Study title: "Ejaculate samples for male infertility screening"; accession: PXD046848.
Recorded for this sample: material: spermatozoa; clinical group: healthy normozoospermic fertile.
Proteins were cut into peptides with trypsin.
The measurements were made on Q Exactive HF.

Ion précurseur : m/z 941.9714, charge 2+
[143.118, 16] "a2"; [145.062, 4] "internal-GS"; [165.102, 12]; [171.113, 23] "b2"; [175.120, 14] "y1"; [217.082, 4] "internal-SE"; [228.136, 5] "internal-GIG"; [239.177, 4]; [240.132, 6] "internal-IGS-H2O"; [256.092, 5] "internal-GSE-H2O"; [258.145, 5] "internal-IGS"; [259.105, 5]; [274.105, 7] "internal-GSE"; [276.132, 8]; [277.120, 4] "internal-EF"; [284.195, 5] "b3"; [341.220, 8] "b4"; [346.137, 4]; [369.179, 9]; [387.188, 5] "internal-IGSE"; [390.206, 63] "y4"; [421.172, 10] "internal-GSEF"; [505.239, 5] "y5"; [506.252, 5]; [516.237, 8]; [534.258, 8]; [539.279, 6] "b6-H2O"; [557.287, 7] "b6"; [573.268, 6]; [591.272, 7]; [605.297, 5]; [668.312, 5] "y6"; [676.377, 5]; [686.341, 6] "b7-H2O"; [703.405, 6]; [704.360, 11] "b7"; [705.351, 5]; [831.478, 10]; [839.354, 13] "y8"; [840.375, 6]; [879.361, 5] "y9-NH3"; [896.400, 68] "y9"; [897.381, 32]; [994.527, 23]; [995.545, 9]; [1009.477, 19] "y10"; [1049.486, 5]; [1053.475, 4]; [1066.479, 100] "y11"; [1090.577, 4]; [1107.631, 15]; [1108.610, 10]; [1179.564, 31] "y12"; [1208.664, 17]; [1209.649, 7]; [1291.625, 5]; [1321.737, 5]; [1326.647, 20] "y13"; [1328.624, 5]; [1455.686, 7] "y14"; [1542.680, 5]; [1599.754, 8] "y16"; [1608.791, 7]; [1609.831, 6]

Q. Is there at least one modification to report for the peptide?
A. No modifications to list.

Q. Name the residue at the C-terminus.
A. Arginine (R).

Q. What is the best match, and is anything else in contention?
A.
- AVIGSEFIGIGGNYDGTGR: almost certain, 99%

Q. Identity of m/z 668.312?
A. The peak at m/z 668.312 comes from y6, that is, the last 6 residues (YDGTGR), charge 1+.